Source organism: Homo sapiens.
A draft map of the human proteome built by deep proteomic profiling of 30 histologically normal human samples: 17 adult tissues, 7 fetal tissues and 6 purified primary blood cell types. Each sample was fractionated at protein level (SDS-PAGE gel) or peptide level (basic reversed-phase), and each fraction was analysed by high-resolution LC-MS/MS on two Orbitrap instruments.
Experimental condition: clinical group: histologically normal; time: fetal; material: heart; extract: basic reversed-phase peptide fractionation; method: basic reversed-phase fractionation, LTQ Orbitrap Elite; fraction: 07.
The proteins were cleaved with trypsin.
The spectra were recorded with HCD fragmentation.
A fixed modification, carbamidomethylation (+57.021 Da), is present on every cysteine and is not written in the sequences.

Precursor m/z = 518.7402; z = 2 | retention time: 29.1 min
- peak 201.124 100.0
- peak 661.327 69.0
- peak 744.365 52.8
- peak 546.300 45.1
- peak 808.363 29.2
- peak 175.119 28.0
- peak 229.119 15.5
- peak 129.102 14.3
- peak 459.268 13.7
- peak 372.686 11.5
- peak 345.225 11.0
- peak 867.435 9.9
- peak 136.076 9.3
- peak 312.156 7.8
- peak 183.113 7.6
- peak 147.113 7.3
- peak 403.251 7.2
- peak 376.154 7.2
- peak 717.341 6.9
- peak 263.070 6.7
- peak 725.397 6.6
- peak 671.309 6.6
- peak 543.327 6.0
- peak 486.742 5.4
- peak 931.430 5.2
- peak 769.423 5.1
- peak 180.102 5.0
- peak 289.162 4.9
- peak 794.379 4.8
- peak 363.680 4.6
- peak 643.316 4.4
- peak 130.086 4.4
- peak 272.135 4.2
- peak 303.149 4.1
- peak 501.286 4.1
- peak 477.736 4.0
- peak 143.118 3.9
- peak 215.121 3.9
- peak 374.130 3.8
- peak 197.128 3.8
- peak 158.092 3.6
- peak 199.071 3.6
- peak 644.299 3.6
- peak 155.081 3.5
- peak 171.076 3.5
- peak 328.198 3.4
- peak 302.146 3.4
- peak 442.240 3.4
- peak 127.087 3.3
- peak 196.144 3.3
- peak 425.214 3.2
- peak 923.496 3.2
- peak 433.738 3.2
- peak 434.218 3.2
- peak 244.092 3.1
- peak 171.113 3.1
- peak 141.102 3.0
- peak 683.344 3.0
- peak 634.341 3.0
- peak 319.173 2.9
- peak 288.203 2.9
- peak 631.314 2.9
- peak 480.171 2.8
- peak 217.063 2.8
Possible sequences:
- DLM[Oxidation]DSNGIR 0.99
Formula: C40H69N13O17S | Theoretical neutral mass: 1035.4655 Da | Mass error: +0.3 ppm | Share of listed intensity explained: 67% | Backbone bonds with an ion: 7 of 8 | From protein: DnaJ homolog subfamily C member 13 (DNAJC13, O75165) | Taxon: Homo sapiens | Measured neutral mass: 1035.466 Da | Residues the ladder does not order: D1-L2
Peaks accounted for: int(GI-CO) = 143.118, y1-NH3 = 158.092, int(GI) = 171.113, y1 = 175.119, a2 = 201.124, b2 = 229.119, int(M[Oxidation]D) = 263.070, y2 = 288.203, b3-CH4SO = 312.156, y3-NH3 = 328.198, y3 = 345.225, int(DSNG) = 374.130, b3 = 376.154, y4-NH3 = 442.240, y4 = 459.268, prec-CH4SO 2+ = 486.742, y5 = 546.300, y6-H2O = 643.316, y6-NH3 = 644.299, y6 = 661.327, y7-CH4SO = 744.365, y7 = 808.363